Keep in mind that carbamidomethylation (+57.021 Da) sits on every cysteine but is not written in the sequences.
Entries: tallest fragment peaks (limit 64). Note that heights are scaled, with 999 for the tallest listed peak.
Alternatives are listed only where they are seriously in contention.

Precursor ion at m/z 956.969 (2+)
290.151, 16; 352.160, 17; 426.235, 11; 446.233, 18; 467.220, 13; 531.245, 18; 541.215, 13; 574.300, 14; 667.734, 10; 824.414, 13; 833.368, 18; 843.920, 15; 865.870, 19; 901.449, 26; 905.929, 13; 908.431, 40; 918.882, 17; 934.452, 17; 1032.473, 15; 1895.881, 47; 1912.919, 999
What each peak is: 290.151 (y2), 446.233 (y4), 574.300 (y5), 824.414 (b9), 843.920 (y17^2+), 901.449 (y8), 908.431 (y18^2+), 1032.473 (y9), 1912.919 (prec)
Peptide candidates: {"PEIGGPTTAGMNNVQGVDR": "90%"}
PTMs: none | Explained intensity: 84% | Bond coverage: 8 of 18 | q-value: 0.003 | Protein: TonB-linked outer membrane protein, SusC/RagA family (SAMN05444388_101374, A0A1M5GE35)

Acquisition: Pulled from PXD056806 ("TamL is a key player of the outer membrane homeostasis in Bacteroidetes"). Species sampled: Flavobacterium johnsoniae. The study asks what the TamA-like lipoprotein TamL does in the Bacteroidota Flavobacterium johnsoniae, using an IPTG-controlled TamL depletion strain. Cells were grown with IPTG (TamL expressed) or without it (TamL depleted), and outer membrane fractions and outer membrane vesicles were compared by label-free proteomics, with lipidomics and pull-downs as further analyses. Experimental condition: medium: CYE medium. Digestion enzyme: trypsin. Instrument of acquisition: timsTOF Pro.